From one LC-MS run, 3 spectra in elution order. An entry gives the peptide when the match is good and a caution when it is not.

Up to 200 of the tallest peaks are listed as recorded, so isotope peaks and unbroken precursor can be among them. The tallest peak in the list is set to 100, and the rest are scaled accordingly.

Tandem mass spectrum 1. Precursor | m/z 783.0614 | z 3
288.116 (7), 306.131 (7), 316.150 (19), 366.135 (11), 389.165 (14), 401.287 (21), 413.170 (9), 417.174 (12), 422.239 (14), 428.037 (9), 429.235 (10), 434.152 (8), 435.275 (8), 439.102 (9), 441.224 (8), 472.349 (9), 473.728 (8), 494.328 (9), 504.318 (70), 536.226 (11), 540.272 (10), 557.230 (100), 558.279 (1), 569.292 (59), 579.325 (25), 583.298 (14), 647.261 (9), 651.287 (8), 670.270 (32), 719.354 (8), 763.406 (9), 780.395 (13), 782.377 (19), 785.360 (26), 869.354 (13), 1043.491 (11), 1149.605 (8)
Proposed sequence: SEVLEKQNDQAKLKAETEEAS
Confidence in the match: fairly confident
Explained peaks: b3 316.150 | b9 1043.491 | y5 536.226 | b5-H2O 540.272 | b4 429.235 | y6-H2O 647.261 | y3 306.131 | y3-H2O 288.116 | b5 558.279

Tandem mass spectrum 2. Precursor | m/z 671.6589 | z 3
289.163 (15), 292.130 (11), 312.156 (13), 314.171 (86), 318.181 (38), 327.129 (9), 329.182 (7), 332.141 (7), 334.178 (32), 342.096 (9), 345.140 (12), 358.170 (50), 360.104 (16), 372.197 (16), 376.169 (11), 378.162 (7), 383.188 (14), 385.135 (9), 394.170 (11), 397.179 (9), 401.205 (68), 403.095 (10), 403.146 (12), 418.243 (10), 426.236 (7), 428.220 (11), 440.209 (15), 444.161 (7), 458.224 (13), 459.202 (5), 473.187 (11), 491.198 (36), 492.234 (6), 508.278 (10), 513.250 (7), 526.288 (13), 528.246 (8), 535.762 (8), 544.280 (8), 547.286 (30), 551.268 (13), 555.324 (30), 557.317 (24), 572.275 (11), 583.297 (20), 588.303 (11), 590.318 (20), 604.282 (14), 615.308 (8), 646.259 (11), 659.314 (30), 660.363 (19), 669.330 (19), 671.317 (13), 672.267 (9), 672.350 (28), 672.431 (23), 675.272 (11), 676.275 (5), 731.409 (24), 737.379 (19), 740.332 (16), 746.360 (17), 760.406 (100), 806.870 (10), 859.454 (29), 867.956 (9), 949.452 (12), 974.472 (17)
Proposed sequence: AEISGNYSKGGPDFSNLEK
Confidence in the match: fairly confident
Explained peaks: b3 314.171 | b4 401.205 | y5 590.318 | y6 737.379 | b5-H2O 440.209 | b4-H2O 383.188 | b5 458.224 | y8 949.452 | b6 572.275 | y15²⁺ 806.870 | internal GGPD 327.129

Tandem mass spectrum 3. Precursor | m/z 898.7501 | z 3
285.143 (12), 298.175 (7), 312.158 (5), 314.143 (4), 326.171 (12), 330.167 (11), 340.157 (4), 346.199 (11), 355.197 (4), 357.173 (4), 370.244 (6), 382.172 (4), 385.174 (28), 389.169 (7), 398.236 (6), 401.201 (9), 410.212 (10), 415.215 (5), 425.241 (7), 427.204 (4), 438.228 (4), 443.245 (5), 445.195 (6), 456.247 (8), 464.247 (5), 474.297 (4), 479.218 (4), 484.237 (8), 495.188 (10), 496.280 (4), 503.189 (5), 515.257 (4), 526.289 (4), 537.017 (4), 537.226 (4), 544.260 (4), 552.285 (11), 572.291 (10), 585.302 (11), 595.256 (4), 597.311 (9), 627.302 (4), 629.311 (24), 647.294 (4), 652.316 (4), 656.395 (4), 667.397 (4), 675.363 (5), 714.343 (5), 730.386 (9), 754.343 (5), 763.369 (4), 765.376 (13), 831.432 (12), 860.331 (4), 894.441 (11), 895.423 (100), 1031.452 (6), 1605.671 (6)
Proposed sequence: IDTLGEPERTEEDNTTYTGPEVLD
Confidence in the match: tentative
Explained peaks: b6 629.311 | y3 346.199 | b3 330.167 | y5 572.291 | b4-H2O 425.241 | b4 443.245 | b3-H2O 312.158

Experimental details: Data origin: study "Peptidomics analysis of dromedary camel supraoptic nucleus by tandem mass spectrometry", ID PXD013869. The analysed material came from Camelus dromedarius. Supraoptic nucleus extracted in aqueous 2,5-dihydroxybenzoic acid; extracts pooled by season, fractionated on C18 HPLC (HFBA) every 2 min; selected fractions analysed by nano-LC (PepMap C18, formic acid/acetonitrile) MS/MS on Bruker Impact HD with CaptiveSpray. Conditions of this sample: run type: fraction series; material: supraoptic nucleus; setting: winter; extract: aqueous 2,5-dihydroxybenzoic acid extract, C18 HPLC fraction. Sample preparation did not include digestion with a protease. Source instrument: impact HD.